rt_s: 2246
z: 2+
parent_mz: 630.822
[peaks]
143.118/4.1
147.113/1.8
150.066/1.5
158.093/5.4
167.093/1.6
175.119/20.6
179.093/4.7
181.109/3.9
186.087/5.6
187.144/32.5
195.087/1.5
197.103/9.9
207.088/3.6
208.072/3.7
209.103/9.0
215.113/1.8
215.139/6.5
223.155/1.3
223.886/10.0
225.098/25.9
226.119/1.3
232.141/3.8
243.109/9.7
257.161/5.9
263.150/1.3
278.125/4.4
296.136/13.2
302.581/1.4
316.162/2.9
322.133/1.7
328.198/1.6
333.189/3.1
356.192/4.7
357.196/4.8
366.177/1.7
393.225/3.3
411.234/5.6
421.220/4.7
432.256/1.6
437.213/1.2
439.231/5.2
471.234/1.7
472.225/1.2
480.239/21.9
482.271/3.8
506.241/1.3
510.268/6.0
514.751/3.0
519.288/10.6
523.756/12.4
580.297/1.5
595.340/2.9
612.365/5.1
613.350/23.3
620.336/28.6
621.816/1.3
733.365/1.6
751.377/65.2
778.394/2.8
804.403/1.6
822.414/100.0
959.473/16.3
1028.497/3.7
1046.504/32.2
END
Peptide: TLSHAMTSVTGR, probability 99%
Theoretical neutral mass: 1259.6292 Da
Explained intensity: 81%
Bonds covered: 11 of 11
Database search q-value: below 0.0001
Protein match: peptidylprolyl isomerase (KK1_014923, A0A151SXG8)
Position in protein: 164-175
Taxon: Cajanus cajan
Order taken from the database: none
Labelled peaks: {"822.414": "y8", "751.377": "y7", "187.144": "a2", "1046.504": "y10", "620.336": "y6", "225.098": "int. SH", "480.239": "y9^2", "175.119": "y1", "959.473": "y9", "296.136": "int. SHA", "523.756": "y10^2", "519.288": "y5", "197.103": "int. SH-CO", "209.103": "int. HA", "215.139": "b2", "510.268": "b5", "411.234": "a4", "158.093": "y1-NH3", "439.231": "b4", "421.220": "b4-H2O", "278.125": "int. SHA-H2O", "181.109": "int. HA-CO", "482.271": "a5", "232.141": "y2", "1028.497": "y10-H2O", "207.088": "int. SH-H2O", "333.189": "y3", "514.751": "y10-H2O^2", "316.162": "y3-NH3", "215.113": "y2-NH3", "471.234": "y9-H2O^2", "733.365": "y7-H2O", "804.403": "y8-H2O", "432.256": "y4", "580.297": "y11^2", "621.816": "precursor-H2O^2"}

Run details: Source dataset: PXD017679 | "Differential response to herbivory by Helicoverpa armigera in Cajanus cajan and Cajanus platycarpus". In terms of species, the sample is from Cajanus cajan. The protein sample was treated with trypsin for digestion. Instrument | Q Exactive HF.